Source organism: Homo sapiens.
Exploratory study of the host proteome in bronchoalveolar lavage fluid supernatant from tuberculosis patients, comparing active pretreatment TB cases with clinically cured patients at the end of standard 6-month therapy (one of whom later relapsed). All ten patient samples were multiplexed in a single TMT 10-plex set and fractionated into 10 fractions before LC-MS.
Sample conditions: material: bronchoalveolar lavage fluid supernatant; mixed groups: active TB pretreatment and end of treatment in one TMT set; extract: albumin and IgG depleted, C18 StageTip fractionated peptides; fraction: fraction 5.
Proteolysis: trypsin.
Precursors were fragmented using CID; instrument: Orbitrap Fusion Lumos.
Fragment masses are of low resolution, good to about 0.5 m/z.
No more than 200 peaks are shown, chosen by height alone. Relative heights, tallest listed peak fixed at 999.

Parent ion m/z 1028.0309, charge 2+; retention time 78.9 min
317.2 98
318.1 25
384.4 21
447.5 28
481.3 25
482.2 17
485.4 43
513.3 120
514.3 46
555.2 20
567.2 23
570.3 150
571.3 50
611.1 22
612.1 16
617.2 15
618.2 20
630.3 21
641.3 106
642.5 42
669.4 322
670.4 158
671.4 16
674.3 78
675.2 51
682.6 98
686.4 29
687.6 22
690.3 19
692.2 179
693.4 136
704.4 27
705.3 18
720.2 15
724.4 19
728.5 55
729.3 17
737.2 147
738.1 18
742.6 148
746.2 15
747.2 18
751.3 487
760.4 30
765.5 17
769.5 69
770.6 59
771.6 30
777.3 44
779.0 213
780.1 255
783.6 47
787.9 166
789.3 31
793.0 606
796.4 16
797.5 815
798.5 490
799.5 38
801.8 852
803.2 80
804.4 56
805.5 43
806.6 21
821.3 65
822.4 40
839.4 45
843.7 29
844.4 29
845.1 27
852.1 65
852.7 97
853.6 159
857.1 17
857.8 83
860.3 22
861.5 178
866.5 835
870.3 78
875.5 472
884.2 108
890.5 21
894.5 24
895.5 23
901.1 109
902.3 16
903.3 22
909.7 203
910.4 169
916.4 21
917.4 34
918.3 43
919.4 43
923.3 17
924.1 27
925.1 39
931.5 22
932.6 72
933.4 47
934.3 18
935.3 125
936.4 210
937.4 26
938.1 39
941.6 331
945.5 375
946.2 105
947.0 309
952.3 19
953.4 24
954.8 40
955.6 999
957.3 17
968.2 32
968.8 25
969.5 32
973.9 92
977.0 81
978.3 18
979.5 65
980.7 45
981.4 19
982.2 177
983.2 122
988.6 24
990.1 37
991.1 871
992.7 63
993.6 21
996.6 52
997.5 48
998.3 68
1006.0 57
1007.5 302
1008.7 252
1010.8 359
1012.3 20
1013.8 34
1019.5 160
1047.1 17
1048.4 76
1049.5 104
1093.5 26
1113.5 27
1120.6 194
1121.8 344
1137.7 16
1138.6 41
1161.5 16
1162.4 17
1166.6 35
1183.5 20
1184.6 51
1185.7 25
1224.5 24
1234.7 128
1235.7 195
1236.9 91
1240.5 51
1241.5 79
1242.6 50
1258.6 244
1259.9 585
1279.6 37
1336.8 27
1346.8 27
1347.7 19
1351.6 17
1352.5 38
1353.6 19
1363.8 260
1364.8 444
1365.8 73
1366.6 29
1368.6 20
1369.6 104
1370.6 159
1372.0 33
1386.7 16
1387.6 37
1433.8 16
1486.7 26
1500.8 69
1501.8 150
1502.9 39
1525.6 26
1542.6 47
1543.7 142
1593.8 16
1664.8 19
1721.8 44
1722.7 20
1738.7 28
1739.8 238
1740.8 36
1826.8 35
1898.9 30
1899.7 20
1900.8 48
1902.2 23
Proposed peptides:
- [+229.1629]-SPVGVQPILNEHTFC[+57.0215]AG (prob. 0.99)
Modified residues: a TMT 6/10/11-plex tag on the N-terminus and carbamidomethylation on C15 | Precursor error: +0.7 ppm | Intensity explained: 24% | Bonds covered: 12 of 16 | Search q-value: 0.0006 | Protein: Haptoglobin (HP, P00738) | Protein positions: 326-342 | Observed mass: 2054.047 Da
Ions assigned:
| m/z | ion |
|---|---|
| 555.2 | y5 |
| 692.2 | y6 +H |
| 821.3 | y7 +E |
| 935.3 | y8 +N |
| 1048.4 | y9 +L |
| 1258.6 | y11 +PI |
| 1542.6 | y14 +GVQ |
| 317.2 | b1 +[+229.1629]-S |
| 513.3 | b3 +PV |
| 570.3 | b4 +G |
| 669.4 | b5 +V |
| 797.5 | b6 +Q |
| 894.5 | b7 +P |
| 1007.5 | b8 +I |
| 1120.6 | b9 +L |
| 1234.7 | b10 +N |
| 1363.8 | b11 +E |
| 1500.8 | b12 +H |
| 875.5 | b14^2 +TF |
| 674.3 | y6-H2O |
| 917.4 | y8-H2O |
| 1240.5 | y11-H2O |
| 1368.6 | y12-H2O |
| 1369.6 | y12-NH3 |
| 1721.8 | y16-NH3 |
| 1346.8 | b11-NH3 |
| 485.4 | a3 |
| 641.3 | a5 |
| 769.5 | a6 |
| 514.3 | b3 isotope |
| 571.3 | b4 isotope |
| 670.4 | b5 isotope |
| 798.5 | b6 isotope |
| 822.4 | y7 isotope |
| 1347.7 | b11-NH3 isotope |
| 1722.7 | y16-NH3 isotope |